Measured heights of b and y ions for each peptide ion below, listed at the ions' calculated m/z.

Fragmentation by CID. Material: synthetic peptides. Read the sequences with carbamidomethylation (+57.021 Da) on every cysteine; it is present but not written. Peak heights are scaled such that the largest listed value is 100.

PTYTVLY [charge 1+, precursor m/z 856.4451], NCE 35
<p m="362.17" h="5"/> b3
<p m="463.22" h="13"/> b4
<p m="495.28" h="1"/> y4
<p m="562.29" h="48"/> b5
<p m="658.34" h="4"/> y5
<p m="675.37" h="100"/> b6

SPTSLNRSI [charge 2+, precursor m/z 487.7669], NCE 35
<p m="185.09" h="24"/> b2
<p m="219.13" h="16"/> y2
<p m="286.14" h="16"/> b3
<p m="301.68" h="6"/> y5(2+)
<p m="345.20" h="8"/> y6(2+)
<p m="373.17" h="16"/> b4
<p m="375.24" h="22"/> y3
<p m="378.70" h="29"/> b7(2+)
<p m="395.72" h="69"/> y7(2+)
<p m="422.22" h="49"/> b8(2+)
<p m="444.25" h="55"/> y8(2+)
<p m="600.30" h="6"/> b6
<p m="602.36" h="88"/> y5
<p m="689.39" h="100"/> y6
<p m="756.40" h="22"/> b7
<p m="790.44" h="63"/> y7
<p m="843.43" h="16"/> b8
<p m="887.49" h="2"/> y8

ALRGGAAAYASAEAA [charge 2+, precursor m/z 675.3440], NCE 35
<p m="341.23" h="5"/> b3
<p m="361.17" h="5"/> y4
<p m="398.25" h="1"/> b4
<p m="416.23" h="1"/> b9(2+)
<p m="448.20" h="1"/> y5
<p m="451.75" h="2"/> b10(2+)
<p m="455.27" h="5"/> b5
<p m="495.26" h="6"/> b11(2+)
<p m="519.24" h="16"/> y6
<p m="526.31" h="6"/> b6
<p m="530.78" h="3"/> b12(2+)
<p m="583.28" h="6"/> y13(2+)
<p m="595.30" h="44"/> b13(2+)
<p m="597.35" h="12"/> b7
<p m="630.82" h="100"/> b14(2+)
<p m="639.83" h="19"/> y14(2+)
<p m="668.38" h="16"/> b8
<p m="682.30" h="3"/> y7
<p m="753.34" h="9"/> y8
<p m="824.38" h="3"/> y9
<p m="831.45" h="30"/> b9
<p m="902.48" h="1"/> b10
<p m="989.52" h="20"/> b11
<p m="1009.46" h="2"/> y12
<p m="1060.55" h="2"/> b12
<p m="1165.56" h="1"/> y13
<p m="1189.60" h="32"/> b13

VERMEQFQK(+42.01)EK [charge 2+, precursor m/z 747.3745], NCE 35
<p m="276.16" h="24"/> y2
<p m="323.15" h="2"/> b5(2+)
<p m="361.20" h="2"/> y5(2+)
<p m="385.22" h="11"/> b3
<p m="387.18" h="4"/> b6(2+)
<p m="425.23" h="2"/> y6(2+)
<p m="446.26" h="36"/> y3
<p m="460.72" h="11"/> b7(2+)
<p m="516.26" h="8"/> b4
<p m="524.75" h="3"/> b8(2+)
<p m="555.27" h="5"/> y8(2+)
<p m="574.32" h="16"/> y4
<p m="609.80" h="26"/> b9(2+)
<p m="633.32" h="79"/> y9(2+)
<p m="645.30" h="64"/> b5
<p m="674.32" h="14"/> b10(2+)
<p m="697.84" h="7"/> y10(2+)
<p m="721.39" h="39"/> y5
<p m="773.36" h="56"/> b6
<p m="849.45" h="57"/> y6
<p m="920.43" h="51"/> b7
<p m="978.49" h="11"/> y7
<p m="1048.49" h="100"/> b8
<p m="1109.53" h="16"/> y8
<p m="1218.59" h="91"/> b9
<p m="1265.63" h="1"/> y9
<p m="1347.64" h="63"/> b10

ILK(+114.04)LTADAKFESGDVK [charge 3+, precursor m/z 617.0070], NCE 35
<p m="227.18" h="8"/> b2
<p m="246.18" h="28"/> y2
<p m="253.13" h="1"/> y5(2+)
<p m="342.23" h="2"/> b5(2+)
<p m="391.19" h="4"/> y7(2+)
<p m="418.23" h="2"/> y4
<p m="455.24" h="4"/> y8(2+)
<p m="469.31" h="34"/> b3
<p m="470.78" h="15"/> b8(2+)
<p m="490.76" h="57"/> y9(2+)
<p m="505.26" h="9"/> y5
<p m="534.82" h="4"/> b9(2+)
<p m="548.27" h="6"/> y10(2+)
<p m="582.40" h="16"/> b4
<p m="583.79" h="15"/> y11(2+)
<p m="608.36" h="10"/> b10(2+)
<p m="634.30" h="27"/> y6
<p m="672.88" h="9"/> b11(2+)
<p m="683.45" h="8"/> b5
<p m="690.85" h="48"/> y13(2+)
<p m="716.40" h="3"/> b12(2+)
<p m="744.91" h="8"/> b13(2+)
<p m="754.48" h="5"/> b6
<p m="781.37" h="25"/> y7
<p m="802.42" h="80"/> b14(2+)
<p m="811.92" h="100"/> y14(2+)
<p m="851.95" h="9"/> b15(2+)
<p m="868.46" h="30"/> y15(2+)
<p m="869.51" h="25"/> b7
<p m="909.47" h="3"/> y8
<p m="940.55" h="5"/> b8
<p m="980.50" h="3"/> y9
<p m="1068.64" h="2"/> b9
<p m="1267.62" h="1"/> y12